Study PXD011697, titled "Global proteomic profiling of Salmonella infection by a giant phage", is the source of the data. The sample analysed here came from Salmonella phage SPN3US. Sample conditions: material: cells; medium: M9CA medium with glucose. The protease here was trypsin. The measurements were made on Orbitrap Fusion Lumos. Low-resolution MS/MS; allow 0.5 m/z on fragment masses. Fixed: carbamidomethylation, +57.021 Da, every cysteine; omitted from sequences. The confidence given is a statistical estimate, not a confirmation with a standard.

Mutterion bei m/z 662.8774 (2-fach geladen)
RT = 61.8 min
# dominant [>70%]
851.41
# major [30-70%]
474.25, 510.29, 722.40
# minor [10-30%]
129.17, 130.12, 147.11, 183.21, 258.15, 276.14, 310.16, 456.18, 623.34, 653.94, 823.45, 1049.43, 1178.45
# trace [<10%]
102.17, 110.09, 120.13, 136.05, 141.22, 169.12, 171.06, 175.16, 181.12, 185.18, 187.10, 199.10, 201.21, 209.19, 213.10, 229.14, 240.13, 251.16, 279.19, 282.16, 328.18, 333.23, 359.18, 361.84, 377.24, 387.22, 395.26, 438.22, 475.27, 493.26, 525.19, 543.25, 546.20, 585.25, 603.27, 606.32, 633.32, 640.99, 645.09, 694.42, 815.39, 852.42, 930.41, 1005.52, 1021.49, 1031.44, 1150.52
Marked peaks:
ion	m/z
y1 +K	147.11
y2 +E	276.14
y4 +PT	474.25
y5 +E	603.27
y7 +IV	815.39
b1 +(+26.02)-R	183.21
b3 +LV	395.26
b4 +D	510.29
b5 +I	623.34
b6 +V	722.40
b7 +E	851.41
b9 +PT	1049.43
y1-18	129.17
y2-18	258.15
y3-18	359.18
y4-18	456.18
y5-18	585.25
b2-17	279.19
b4-17	493.26
b5-17	606.32
a6	694.42
a7	823.45
b3-18 or y3	377.24
prec-18^2+	653.94
y4 13C	475.27
b7 13C	852.42
Matches:
- (+26.02)-RLVDIVEPTEK (probable)
Modified residues: an acetaldehyde adduct on the N-terminus
Theoretical neutral mass: 1323.7398 Da
Precursor mass error: +0.3 ppm
Explained intensity: 66%
Backbone bonds with an ion: 8 of 10